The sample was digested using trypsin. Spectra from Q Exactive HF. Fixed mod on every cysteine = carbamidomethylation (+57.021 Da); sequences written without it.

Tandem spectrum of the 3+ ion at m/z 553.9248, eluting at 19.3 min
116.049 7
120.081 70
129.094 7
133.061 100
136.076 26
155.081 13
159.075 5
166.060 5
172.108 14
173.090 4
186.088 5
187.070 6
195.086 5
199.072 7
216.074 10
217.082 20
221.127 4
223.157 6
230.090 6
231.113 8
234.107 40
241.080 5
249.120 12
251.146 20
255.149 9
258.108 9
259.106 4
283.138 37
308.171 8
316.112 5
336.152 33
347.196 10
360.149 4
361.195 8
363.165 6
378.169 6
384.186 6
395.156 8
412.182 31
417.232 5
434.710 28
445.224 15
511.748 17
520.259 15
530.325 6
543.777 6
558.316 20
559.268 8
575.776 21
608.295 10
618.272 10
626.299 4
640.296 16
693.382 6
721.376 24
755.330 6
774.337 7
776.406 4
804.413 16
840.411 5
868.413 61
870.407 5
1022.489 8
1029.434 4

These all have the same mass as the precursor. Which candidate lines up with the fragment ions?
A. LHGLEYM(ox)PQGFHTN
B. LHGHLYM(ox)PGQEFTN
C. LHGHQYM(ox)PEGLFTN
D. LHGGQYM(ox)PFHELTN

LHGHLYM(ox)PGQEFTN, choice B.

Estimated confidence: 99%
Ions assigned:
120.081	immonium F
133.061	y1
136.076	immonium Y
155.081	internal PG
186.088	internal GQ
195.086	internal HG
217.082	y2-NH3
223.157	a2
234.107	y2
251.146	b2
258.108	internal QE
283.138	internal PGQ
308.171	b3
361.195	b6²⁺
363.165	y3-H2O
412.182	internal PGQE
417.232	a4
434.710	b7²⁺
445.224	b4
511.748	b9²⁺
558.316	b5
575.776	b10²⁺
640.296	b11²⁺
693.382	a6
721.376	b6
774.337	y7-H2O
804.413	b7-CH4SO
868.413	b7
1022.489	b9